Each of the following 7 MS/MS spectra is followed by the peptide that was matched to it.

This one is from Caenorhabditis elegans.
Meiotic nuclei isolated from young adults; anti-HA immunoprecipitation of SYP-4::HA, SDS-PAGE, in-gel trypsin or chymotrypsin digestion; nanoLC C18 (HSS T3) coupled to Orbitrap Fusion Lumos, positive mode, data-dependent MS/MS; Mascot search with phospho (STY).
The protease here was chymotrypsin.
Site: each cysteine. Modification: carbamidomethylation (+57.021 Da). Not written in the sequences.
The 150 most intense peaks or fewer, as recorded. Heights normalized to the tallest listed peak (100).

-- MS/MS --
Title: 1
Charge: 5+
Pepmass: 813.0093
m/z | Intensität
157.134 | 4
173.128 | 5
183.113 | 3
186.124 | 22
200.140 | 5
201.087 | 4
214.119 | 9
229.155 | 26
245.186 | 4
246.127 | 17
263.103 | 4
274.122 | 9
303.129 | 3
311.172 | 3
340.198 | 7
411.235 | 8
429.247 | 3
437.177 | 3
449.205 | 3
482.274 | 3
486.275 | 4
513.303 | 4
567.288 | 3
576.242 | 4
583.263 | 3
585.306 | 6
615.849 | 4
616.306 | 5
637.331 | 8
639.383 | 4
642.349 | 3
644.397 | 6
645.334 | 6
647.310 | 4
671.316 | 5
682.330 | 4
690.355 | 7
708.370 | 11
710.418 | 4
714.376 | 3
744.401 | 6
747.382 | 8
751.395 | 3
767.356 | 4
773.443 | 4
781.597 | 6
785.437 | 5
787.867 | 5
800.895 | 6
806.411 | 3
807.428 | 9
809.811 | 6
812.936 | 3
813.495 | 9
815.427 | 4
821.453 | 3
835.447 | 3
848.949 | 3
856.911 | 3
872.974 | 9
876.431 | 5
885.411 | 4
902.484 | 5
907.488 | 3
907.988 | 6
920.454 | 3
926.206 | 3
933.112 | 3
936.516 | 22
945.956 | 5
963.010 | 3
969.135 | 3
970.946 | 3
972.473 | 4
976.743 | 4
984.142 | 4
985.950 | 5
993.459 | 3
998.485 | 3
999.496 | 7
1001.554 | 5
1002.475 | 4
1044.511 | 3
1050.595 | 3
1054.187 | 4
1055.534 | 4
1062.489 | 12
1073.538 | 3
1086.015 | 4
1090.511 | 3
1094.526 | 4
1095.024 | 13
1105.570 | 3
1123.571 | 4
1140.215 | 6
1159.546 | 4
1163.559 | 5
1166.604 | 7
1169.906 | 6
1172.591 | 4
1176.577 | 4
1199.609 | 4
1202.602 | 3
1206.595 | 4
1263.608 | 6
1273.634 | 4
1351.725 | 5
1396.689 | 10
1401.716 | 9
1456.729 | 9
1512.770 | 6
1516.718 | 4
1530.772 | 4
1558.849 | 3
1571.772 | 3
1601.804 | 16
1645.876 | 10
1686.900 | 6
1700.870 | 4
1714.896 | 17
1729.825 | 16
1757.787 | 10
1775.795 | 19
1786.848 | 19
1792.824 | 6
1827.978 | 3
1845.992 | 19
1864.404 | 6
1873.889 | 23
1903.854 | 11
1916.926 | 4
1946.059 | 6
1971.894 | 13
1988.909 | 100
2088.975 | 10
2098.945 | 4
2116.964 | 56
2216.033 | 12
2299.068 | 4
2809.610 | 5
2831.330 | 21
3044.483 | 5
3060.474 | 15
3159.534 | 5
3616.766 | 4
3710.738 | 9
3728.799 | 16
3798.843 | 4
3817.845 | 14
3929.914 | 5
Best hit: NVSIRFPNNREEGSEGSDQVTVSGRDTKVEEAKEALL (prob. 99%)
Modified residues: none
Calculated monoisotopic mass: 4060.0097 Da
Error: +0.1 ppm
Protein match: K Homology domain-containing protein (vgln-1, Q17832)
What each peak is: y2 (245.19), y6 (644.40), y7 (773.44), y8 (902.48), y9 (1001.55), y11^2 (615.85), y14 (1558.85), y15 (1645.88), y16^2 (872.97), y17 (1845.99), y22^2 (1166.60), b2 (214.12), b12 (1456.73), b14^2 (800.90), b15 (1729.83), b16 (1786.85), b17 (1873.89), b18 (1988.91), b19 (2116.96), b20 (2216.03), b26 (2831.33), b28 (3060.47), b29 (3159.53), b32^3 (1163.56), b33 (3616.77), b36 (3929.91), y17-H2O (1827.98), b15-NH3^2 (856.91), b16-NH3^2 (885.41), b18-NH3 (1971.89), b18-H2O^2 (985.95), b19-H2O (2098.95), b21-H2O (2299.07), b29-NH3^2 (1571.77), b34-NH3 (3728.80), b34-H2O^2 (1864.40), b35-H2O (3798.84), a2 (186.12), a19 (2088.98), internal AK (200.14), internal EA (201.09)

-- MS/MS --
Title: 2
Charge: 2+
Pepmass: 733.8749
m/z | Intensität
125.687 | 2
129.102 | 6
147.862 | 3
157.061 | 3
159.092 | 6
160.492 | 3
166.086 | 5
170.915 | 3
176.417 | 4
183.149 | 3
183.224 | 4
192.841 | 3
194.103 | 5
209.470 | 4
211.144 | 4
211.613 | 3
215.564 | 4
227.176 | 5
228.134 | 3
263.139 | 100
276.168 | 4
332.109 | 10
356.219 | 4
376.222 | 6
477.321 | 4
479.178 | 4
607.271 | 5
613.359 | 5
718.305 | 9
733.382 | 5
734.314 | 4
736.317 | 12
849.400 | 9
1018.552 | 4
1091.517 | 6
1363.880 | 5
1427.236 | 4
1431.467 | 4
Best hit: SDEFKELLELPF (prob. 99%)
Modified residues: none
Calculated monoisotopic mass: 1465.7341 Da
Error: +0.8 ppm
Protein match: Vitellogenin-5 (vit-5, P06125)
What each peak is: y1 (166.09), y2 (263.14), y3 (376.22), b3 (332.11), b4 (479.18), b5 (607.27), b6 (736.32), b7 (849.40), b9 (1091.52), b6-H2O (718.31), internal LP-CO (183.15), internal LP (211.14), internal LL (227.18), internal FK (276.17), internal ELL (356.22)

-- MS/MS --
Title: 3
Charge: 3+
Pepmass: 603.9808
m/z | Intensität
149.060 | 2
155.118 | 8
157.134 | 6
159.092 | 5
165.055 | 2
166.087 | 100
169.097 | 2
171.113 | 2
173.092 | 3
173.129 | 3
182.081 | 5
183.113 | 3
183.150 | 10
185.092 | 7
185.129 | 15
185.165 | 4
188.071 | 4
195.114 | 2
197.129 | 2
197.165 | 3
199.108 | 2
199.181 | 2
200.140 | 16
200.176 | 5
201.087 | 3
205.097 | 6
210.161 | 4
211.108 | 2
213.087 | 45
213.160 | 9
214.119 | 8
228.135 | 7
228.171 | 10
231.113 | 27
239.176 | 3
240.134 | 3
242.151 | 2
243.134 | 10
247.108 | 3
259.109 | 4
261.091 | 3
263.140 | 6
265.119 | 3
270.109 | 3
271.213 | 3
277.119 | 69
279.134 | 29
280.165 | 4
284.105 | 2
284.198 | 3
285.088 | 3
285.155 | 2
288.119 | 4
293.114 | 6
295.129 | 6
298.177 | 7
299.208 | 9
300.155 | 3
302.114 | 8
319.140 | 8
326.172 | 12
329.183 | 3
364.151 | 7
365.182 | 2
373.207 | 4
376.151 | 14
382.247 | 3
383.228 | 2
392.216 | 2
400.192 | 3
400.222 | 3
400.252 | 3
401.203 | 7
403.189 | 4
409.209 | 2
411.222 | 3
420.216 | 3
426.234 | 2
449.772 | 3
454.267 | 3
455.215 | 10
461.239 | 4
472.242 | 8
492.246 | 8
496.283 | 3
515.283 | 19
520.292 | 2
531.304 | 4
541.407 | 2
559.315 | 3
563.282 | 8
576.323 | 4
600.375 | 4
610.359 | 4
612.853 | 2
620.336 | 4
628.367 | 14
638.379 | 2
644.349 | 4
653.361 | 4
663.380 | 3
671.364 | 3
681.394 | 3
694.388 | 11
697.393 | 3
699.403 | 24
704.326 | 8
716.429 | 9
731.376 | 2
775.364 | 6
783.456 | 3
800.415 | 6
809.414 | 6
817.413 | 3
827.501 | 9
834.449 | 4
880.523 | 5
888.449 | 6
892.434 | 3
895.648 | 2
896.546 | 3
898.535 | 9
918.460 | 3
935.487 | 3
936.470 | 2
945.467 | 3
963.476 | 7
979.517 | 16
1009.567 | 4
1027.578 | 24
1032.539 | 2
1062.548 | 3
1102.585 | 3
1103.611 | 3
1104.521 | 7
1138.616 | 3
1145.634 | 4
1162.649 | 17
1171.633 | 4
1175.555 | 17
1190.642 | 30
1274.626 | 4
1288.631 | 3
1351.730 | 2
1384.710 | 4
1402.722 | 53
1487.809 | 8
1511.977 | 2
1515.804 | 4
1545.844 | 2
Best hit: KVATDIAKAEYPDIEF (prob. 99%)
Modified residues: none
Calculated monoisotopic mass: 1808.9196 Da
Error: +0.5 ppm
Protein match: Isocitrate dehydrogenase [NAD] subunit, mitochondrial (idhg-1, Q20049)
What each peak is: y1 (166.09), y2 (295.13), b2 (228.17), b3 (299.21), b4 (400.25), b5 (515.28), b6 (628.37), b7 (699.40), b8 (827.50), b9 (898.54), b9^2 (449.77), b10 (1027.58), b11 (1190.64), b12^2 (644.35), b13 (1402.72), b14 (1515.80), y2-H2O (277.12), b2-H2O (210.16), b4-H2O (382.25), b4-NH3 (383.23), b6-H2O (610.36), b7-H2O (681.39), b9-H2O (880.52), b10-H2O (1009.57), b13-H2O (1384.71), a2 (200.18), a3 (271.21), a6 (600.38), a11 (1162.65), a14 (1487.81), internal IA-CO (157.13), internal VA (171.11), internal AT (173.09), internal PD-CO (185.09), internal IA (185.13), internal AK (200.14), internal AE (201.09), internal PD (213.09), internal IE (243.13), internal EY-CO (265.12), internal ATD-H2O (270.11), internal ATD (288.12), internal EY (293.11), internal DIA (300.16), internal PDI (326.17), internal KAE (329.18), internal AEY (364.15), internal YPD (376.15), internal AKAE (400.22), internal ATDI (401.20), internal PDIE (455.22), internal KAEY (492.25)

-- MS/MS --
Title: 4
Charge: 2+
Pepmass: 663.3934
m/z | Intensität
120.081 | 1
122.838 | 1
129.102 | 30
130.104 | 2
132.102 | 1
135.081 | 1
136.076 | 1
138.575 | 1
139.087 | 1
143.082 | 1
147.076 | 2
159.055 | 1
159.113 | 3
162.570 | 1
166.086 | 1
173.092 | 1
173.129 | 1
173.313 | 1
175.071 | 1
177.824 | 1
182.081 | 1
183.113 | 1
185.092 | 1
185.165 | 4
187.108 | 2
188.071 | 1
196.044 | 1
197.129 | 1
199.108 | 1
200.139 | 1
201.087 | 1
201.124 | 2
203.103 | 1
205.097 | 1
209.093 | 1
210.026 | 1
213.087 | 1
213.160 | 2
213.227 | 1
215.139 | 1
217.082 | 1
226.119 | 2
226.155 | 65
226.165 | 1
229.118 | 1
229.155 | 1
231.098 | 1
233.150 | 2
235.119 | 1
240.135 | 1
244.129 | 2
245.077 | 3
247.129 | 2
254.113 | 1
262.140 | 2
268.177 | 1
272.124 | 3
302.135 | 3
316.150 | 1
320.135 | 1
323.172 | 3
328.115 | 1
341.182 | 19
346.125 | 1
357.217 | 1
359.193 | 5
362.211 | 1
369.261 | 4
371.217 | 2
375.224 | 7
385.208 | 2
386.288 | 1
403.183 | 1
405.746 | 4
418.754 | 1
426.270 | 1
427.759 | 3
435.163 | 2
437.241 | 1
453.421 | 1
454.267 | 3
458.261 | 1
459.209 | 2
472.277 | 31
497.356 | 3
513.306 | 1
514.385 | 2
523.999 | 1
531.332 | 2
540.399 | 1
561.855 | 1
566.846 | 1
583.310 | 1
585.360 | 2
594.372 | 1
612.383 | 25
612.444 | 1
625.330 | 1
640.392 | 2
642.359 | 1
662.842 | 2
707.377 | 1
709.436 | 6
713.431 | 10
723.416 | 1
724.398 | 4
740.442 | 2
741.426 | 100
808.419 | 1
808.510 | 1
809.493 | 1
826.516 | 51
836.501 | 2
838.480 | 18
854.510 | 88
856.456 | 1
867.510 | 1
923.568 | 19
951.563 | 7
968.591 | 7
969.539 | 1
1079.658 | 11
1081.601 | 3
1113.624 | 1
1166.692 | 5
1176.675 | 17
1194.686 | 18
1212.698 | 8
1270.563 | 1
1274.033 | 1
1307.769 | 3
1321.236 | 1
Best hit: IVRKDEIPKDL (prob. 99%)
Modified residues: none
Calculated monoisotopic mass: 1324.7715 Da
Error: +0.6 ppm
Protein match: Elongation factor G, mitochondrial (gfm-1, Q9XV52)
What each peak is: y1 (132.10), y2 (247.13), y3 (375.22), y4 (472.28), y5 (585.36), y9 (1113.62), y10 (1212.70), b2 (213.16), b3 (369.26), b4 (497.36), b5 (612.38), b6 (741.43), b6^2 (371.22), b7 (854.51), b7^2 (427.76), b8 (951.56), b9 (1079.66), b10 (1194.69), y2-H2O (229.12), y3-H2O (357.22), y4-H2O (454.27), b5-H2O (594.37), b6-H2O (723.42), b6-NH3 (724.40), b6-H2O^2 (362.21), b7-H2O (836.50), b7-H2O^2 (418.75), b9-H2O^2 (531.33), b10-H2O (1176.68), a2 (185.17), a6 (713.43), a7 (826.52), a8 (923.57), a10 (1166.69), internal DE-CO (217.08), internal PK (226.16), internal KD (244.13), internal DE (245.08), internal PKD (341.18)

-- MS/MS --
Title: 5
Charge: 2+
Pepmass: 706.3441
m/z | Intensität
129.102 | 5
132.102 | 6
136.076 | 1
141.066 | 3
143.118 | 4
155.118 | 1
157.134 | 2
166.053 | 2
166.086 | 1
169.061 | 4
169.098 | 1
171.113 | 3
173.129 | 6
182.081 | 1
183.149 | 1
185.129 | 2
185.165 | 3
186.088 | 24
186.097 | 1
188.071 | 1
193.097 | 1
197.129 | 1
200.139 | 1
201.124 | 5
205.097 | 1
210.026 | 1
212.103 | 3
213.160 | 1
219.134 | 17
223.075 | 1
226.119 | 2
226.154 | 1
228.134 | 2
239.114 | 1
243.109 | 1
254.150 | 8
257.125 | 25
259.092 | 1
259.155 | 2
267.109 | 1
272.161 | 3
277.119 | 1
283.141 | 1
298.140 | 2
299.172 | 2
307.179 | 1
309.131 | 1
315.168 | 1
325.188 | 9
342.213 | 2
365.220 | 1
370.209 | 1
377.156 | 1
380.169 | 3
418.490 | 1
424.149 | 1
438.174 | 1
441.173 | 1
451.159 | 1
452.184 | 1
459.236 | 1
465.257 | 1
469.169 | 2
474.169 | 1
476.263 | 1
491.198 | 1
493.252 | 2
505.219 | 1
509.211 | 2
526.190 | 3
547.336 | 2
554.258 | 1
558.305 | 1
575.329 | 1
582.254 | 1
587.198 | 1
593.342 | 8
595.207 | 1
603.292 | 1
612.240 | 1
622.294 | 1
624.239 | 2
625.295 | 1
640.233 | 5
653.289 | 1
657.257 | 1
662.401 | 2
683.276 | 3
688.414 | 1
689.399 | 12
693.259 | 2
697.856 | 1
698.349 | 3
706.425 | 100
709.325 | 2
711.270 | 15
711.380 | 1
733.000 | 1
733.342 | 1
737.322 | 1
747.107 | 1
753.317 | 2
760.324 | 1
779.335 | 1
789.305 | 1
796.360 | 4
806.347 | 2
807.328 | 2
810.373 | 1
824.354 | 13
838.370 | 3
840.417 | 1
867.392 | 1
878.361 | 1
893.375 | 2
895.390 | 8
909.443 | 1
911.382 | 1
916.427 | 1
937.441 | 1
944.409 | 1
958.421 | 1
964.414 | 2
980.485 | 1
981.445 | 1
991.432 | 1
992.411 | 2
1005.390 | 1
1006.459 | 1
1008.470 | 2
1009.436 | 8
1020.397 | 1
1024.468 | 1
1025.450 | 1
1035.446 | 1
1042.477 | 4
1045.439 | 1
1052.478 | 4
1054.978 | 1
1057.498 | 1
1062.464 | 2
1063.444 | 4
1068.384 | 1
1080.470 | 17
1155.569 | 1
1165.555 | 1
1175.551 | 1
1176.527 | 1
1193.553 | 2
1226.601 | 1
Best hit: ANAISDEHGNAISL (prob. 99%)
Modified residues: none
Calculated monoisotopic mass: 1410.6739 Da
Error: -0.2 ppm
Protein match: Isoform a of UDP-glucose 4-epimerase (gale-1, Q564Q1-2)
What each peak is: y1 (132.10), y2 (219.13), y7 (711.38), y8 (840.42), y10 (1042.48), y11 (1155.57), y12 (1226.60), b2 (186.09), b3 (257.13), b4 (370.21), b8 (838.37), b9 (895.39), b10 (1009.44), b10^2 (505.22), b11 (1080.47), b12 (1193.55), y2-H2O (201.12), y9-H2O (937.44), y10-H2O (1024.47), y10-NH3 (1025.45), b2-NH3 (169.06), b3-H2O (239.11), b6-H2O (554.26), b9-NH3 (878.36), b10-H2O (991.43), b10-NH3 (992.41), b11-H2O (1062.46), b11-NH3 (1063.44), b12-H2O (1175.55), b12-NH3 (1176.53), a4 (342.21), a8 (810.37), a9 (867.39), a10 (981.45), a11 (1052.48), a12 (1165.56), internal AI-CO (157.13), internal AI (185.13), internal GNA (243.11), internal AIS-H2O (254.15), internal EH (267.11), internal AIS (272.16), internal NAI (299.17), internal HGN (309.13), internal HGNA (380.17), internal EHGN (438.17), internal SDEH (469.17)

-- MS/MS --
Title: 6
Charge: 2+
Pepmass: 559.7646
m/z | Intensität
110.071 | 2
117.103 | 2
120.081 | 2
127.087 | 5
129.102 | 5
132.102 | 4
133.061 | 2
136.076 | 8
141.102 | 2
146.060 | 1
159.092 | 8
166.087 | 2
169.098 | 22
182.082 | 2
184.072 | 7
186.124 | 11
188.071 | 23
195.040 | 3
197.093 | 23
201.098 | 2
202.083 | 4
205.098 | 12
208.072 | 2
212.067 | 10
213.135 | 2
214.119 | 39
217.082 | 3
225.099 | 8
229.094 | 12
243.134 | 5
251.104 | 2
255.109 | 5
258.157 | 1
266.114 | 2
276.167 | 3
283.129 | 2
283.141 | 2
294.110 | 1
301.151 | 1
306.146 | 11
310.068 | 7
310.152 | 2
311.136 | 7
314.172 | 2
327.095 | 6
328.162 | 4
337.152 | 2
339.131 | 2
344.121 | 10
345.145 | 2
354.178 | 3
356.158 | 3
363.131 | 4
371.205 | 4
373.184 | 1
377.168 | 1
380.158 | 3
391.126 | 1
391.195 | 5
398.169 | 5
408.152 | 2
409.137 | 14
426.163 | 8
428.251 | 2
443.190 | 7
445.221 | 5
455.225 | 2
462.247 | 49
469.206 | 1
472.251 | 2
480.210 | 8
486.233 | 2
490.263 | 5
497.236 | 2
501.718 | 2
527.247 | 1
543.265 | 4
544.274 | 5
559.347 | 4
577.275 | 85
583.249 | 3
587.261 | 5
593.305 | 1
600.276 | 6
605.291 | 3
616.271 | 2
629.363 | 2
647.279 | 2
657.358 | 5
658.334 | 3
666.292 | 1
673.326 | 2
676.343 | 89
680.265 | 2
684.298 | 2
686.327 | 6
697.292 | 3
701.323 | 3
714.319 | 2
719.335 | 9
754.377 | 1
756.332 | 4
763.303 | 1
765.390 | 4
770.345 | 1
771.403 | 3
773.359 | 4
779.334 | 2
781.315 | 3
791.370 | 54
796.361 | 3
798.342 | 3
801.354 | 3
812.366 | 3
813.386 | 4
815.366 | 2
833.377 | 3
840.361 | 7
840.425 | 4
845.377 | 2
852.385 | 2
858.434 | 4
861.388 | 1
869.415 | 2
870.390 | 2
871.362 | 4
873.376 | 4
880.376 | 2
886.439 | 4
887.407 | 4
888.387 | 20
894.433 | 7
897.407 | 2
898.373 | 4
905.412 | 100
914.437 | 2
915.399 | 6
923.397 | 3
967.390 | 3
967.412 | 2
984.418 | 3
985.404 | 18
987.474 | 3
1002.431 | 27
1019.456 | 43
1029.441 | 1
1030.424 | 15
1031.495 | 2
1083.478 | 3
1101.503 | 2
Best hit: VNNDVDRTW (prob. 99%)
Modified residues: none
Calculated monoisotopic mass: 1117.5152 Da
Error: -0.5 ppm
Protein match: Reticulocalbin-3 (calu-1, G5EBH7)
What each peak is: y1 (205.10), y2 (306.15), y3 (462.25), y4 (577.28), y5 (676.34), y6 (791.37), y7 (905.41), y8 (1019.46), b2 (214.12), b3 (328.16), b4 (443.19), b7 (813.39), b8 (914.44), y3-NH3 (445.22), y5-H2O (658.33), y6-H2O (773.36), y7-H2O (887.41), y7-NH3 (888.39), y8-NH3 (1002.43), y8-NH3^2 (501.72), b2-NH3 (197.09), b3-H2O (310.15), b3-NH3 (311.14), b4-NH3 (426.16), b7-NH3 (796.36), b8-NH3 (897.41), a2 (186.12), a8 (886.44), internal NN-CO (201.10), internal NN (229.09), internal RT (258.16), internal NND (344.12), internal VDR (371.21), internal DRT (373.18), internal VDRT (472.25), internal DVDR (486.23), immonium W (159.09)

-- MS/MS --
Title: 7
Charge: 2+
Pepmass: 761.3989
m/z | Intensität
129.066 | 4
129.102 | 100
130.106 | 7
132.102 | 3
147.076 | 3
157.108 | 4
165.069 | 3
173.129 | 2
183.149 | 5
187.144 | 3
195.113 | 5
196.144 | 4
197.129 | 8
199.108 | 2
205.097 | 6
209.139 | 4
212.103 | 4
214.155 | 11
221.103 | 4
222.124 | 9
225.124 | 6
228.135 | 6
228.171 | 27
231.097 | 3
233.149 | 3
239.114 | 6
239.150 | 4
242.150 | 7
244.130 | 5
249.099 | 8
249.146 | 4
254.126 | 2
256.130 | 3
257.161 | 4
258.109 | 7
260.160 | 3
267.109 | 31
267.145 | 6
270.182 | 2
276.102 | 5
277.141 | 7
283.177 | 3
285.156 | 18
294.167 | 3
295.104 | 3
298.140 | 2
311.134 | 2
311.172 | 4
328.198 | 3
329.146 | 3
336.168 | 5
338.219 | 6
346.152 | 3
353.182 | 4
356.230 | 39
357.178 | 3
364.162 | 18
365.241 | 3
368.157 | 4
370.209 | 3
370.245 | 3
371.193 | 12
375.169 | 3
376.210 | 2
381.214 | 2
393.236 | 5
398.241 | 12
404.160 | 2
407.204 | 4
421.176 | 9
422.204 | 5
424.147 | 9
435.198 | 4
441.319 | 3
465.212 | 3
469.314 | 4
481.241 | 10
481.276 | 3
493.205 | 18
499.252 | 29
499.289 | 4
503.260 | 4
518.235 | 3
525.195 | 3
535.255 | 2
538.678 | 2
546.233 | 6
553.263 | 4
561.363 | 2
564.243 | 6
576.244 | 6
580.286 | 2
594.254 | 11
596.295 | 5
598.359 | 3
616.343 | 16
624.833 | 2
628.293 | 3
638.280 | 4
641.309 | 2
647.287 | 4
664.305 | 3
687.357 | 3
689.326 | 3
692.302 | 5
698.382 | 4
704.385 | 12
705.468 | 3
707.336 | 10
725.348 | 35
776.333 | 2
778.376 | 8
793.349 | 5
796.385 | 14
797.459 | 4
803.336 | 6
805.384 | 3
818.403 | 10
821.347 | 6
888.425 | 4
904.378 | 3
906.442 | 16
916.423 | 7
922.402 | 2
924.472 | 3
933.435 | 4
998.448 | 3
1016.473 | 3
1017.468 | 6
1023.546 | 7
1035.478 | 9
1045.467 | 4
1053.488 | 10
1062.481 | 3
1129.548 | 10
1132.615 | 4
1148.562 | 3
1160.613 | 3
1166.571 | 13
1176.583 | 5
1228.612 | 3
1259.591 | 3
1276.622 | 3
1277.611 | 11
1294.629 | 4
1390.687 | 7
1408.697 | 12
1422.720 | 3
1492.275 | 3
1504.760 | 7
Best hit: VKQIEQAPEHETL (prob. 99%)
Modified residues: none
Calculated monoisotopic mass: 1520.7835 Da
Error: -0.1 ppm
Protein match: Vitellogenin-6 (vit-6, P18948)
What each peak is: y1 (132.10), y2 (233.15), y4 (499.25), y5 (628.29), y6 (725.35), y7 (796.39), y9 (1053.49), y10 (1166.57), y11 (1294.63), y12 (1422.72), b2 (228.17), b3 (356.23), b4 (469.31), b5 (598.36), b7 (797.46), b9 (1023.55), b10 (1160.61), b12 (1390.69), y4-H2O (481.24), y6-H2O (707.34), y7-H2O (778.38), y8-H2O (906.44), y9-H2O (1035.48), y10-H2O (1148.56), y11-H2O (1276.62), y11-NH3 (1277.61), b3-H2O (338.22), a4 (441.32), a10 (1132.62), internal APE (298.14), internal EQA-H2O (311.13), internal EQA (329.15), internal PEH-H2O (346.15), internal QIE-H2O (353.18), internal PEH (364.16), internal HET (368.16), internal KQI (370.25), internal QIE (371.19), internal APEH (435.20), internal PEHE (493.21), internal KQIE (499.29), internal PEHET (594.25)